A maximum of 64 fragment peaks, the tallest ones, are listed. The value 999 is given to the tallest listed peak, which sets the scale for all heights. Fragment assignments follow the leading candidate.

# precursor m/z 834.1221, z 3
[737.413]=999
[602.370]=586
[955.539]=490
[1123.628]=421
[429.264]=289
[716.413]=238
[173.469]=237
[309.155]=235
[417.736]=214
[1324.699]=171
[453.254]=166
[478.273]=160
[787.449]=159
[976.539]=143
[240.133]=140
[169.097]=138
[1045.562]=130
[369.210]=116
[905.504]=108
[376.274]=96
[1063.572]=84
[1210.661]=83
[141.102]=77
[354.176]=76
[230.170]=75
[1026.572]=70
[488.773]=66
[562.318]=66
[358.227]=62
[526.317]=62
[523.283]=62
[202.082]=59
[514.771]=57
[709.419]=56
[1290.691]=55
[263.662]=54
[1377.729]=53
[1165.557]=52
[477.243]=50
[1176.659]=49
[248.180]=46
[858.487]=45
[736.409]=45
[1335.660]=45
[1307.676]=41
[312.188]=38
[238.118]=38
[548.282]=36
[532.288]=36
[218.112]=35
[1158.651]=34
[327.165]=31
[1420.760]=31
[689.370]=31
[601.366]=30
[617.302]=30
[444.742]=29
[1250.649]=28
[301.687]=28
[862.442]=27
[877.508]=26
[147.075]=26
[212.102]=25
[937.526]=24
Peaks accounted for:
| m/z | ion |
|---|---|
| 376.274 | y(1)+ +K(+229.16) |
| 602.370 | y(3)+ +PE |
| 301.687 | y(3)++ |
| 716.413 | y(4)+ +N |
| 787.449 | y(5)+ +A |
| 858.487 | y(6)+ +A |
| 955.539 | y(7)+ +P |
| 478.273 | y(7)++ |
| 1026.572 | y(8)+ +A |
| 1123.628 | y(9)+ +P |
| 562.318 | y(9)++ |
| 1210.661 | y(10)+ +S |
| 1324.699 | y(11)+ +N |
| 358.227 | b(2)+ +(+229.16)-GA |
| 429.264 | b(3)+ +A |
| 526.317 | b(4)+ +P |
| 737.413 | b(6)+ +PN |
| 905.504 | b(8)+ +PA |
| 976.539 | b(9)+ +A |
| 1063.572 | b(10)+ +S |
| 1176.659 | b(11)+ +I |
| 1290.691 | b(12)+ +N |
| 1377.729 | b(13)+ +S |
| 937.526 | y(7)-H2O+ |
| 1307.676 | y(11)-NH3+ |
| 1420.760 | y(12)-NH3+ |
| 1045.562 | b(10)-H2O+ |
| 1158.651 | b(11)-H2O+ |
| 709.419 | a(6)+ |
| 877.508 | a(8)+ |
| 141.102 | internal AP-CO |
| 169.097 | internal AP |
| 202.082 | internal NS |
| 212.102 | internal PN |
| 240.133 | internal AAP |
| 309.155 | internal PPN |
| 327.165 | internal PAAS |
| 354.176 | internal NPAA |
| 477.243 | internal PPNPA |
| 548.282 | internal PPNPAA |
| 230.170 | intact tag |
Leading candidate: (+229.16)-GAAPPNPAASINSPAPAANPEK(+229.16) (99%)
Explained intensity: 79%; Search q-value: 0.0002; Organism: Chaetomium thermophilum; Measured neutral mass: 2499.344 Da; Residues whose order the peaks leave open: G1-A2, P5-N6, P7-A8, P20-E21

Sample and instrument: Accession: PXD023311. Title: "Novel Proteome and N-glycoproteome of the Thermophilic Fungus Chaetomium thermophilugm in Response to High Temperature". The sample analysed here came from Thermochaetoides thermophila. For digestion, trypsin was used. Note that the data were acquired on Q Exactive Plus with HCD fragmentation.